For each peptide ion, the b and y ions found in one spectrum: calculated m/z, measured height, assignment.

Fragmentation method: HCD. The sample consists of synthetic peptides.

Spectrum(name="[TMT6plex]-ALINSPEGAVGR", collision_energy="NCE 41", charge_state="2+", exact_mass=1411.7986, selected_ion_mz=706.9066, mz_array=[301.207,414.291,459.267,175.119,641.418,527.375,728.450,685.363,886.438,999.522,232.140,772.395,1112.606,331.209,1011.567,402.246,1082.604,954.546,588.310], intensity_array=[1.00,0.79,0.52,0.38,0.36,0.34,0.31,0.20,0.17,0.13,0.12,0.11,0.10,0.07,0.06,0.05,0.05,0.04,0.03], ion=["b1","b2","y5","y1","b4","b3","b5","y7","y9","y10","y2","y8","y11","y3","b8","y4","b9","b7","y6"])

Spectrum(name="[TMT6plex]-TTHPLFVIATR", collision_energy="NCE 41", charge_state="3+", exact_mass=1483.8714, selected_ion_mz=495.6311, mz_array=[569.324,706.425,432.266,559.356,331.218,175.119,460.288,819.509,285.166,347.204,916.561,390.234,276.167,333.692,463.768,779.461], intensity_array=[1.00,0.81,0.78,0.39,0.35,0.33,0.33,0.29,0.24,0.14,0.13,0.09,0.08,0.07,0.05,0.01], ion=["b3","y6","b2","y5","b1","y1","y4","y7","b3^2","y3","y8","b5^2","y2","b4^2","b6^2","b5"])

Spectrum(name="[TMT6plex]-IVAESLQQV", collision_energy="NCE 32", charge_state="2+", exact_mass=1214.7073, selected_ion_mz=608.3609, mz_array=[729.434,842.518,970.577,642.402,246.145,442.323,513.360,343.254,118.086,374.203], intensity_array=[1.00,0.60,0.56,0.44,0.27,0.16,0.16,0.15,0.06,0.04], ion=["b5","b6","b7","b4","y2","b2","b3","b1","y1","y3"])

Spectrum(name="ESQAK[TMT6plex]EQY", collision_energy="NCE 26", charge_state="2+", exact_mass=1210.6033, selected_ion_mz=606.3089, mz_array=[773.435,867.477,796.440,902.478,498.272,515.772,451.743,182.081], intensity_array=[1.00,0.96,0.83,0.80,0.61,0.47,0.35,0.31], ion=["b5","y5","y4","b6","y6^2","b7^2","b6^2","y1"])

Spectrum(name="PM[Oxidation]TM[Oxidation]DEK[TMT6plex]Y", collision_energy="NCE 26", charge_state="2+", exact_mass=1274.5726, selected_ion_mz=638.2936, mz_array=[1031.492,245.095,547.757,783.409,930.444,668.382,539.339,589.767,516.249,346.143,608.205,737.248], intensity_array=[1.00,0.62,0.51,0.36,0.30,0.28,0.23,0.23,0.14,0.13,0.13,0.05], ion=["y6","b2","b7^2","y4","y5","y3","y2","y7^2","y6^2","b3","b5","b6"])

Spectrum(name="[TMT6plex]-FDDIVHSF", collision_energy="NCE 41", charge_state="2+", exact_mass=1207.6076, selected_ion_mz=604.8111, mz_array=[607.292,720.377,819.445,492.266,390.177,166.086,377.239,253.118], intensity_array=[1.00,0.40,0.18,0.08,0.03,0.02,0.02,0.01], ion=["b3","b4","b5","b2","y3","y1","b1","y2"])